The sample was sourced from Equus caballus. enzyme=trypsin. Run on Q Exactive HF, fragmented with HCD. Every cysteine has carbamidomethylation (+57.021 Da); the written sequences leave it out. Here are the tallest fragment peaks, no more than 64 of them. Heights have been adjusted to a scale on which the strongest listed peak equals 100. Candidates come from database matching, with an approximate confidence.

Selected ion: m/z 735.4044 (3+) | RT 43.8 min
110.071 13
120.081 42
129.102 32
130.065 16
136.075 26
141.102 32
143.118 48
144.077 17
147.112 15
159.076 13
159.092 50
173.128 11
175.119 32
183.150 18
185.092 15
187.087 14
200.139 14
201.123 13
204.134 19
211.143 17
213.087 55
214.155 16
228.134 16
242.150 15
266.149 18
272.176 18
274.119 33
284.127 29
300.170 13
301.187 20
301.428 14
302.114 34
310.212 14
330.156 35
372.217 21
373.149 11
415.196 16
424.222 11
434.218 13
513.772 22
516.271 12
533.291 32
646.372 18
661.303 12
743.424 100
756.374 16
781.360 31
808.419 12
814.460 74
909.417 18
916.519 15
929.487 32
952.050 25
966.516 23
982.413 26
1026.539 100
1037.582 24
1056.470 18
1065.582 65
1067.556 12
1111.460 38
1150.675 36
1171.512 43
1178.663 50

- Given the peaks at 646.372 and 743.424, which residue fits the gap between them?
  Gap: 97.052 | Match: proline (P) | Residue mass: 97.053

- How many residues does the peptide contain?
  Number of residues: 19.

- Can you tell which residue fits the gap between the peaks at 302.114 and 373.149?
  The gap comes to 71.035. The residue that fits is alanine (A), residue mass 71.037.

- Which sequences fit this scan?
  DWAQVRPLVLPDAPLVCVR, probability 99%

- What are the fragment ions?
  y(1) = 175.119; y(3) = 434.218; y(4) = 533.291; y(5) = 646.372; y(6) = 743.424; y(6)^2 = 372.217; y(7) = 814.460; y(8) = 929.487; y(9) = 1026.539; y(9)^2 = 513.772; y(17)^2 = 952.050; b(2) = 302.114; b(3) = 373.149; b(6) = 756.374; b(8) = 966.516; b(9) = 1065.582; b(10) = 1178.663; a(2) = 274.119; a(9) = 1037.582; a(10) = 1150.675; internal PL-CO = 183.150; internal PD-CO = 185.092; internal QV-CO = 200.139; internal PL = 211.143; internal PD = 213.087; internal QV = 228.134; internal PLV = 310.212; immonium W = 159.092

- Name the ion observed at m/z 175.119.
  Assignment for m/z 175.119: y(1), i.e. the last residue (R), charge 1+.

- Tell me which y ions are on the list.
  y1, y3, y4, y5, y6, y7, y8, y9 and y17.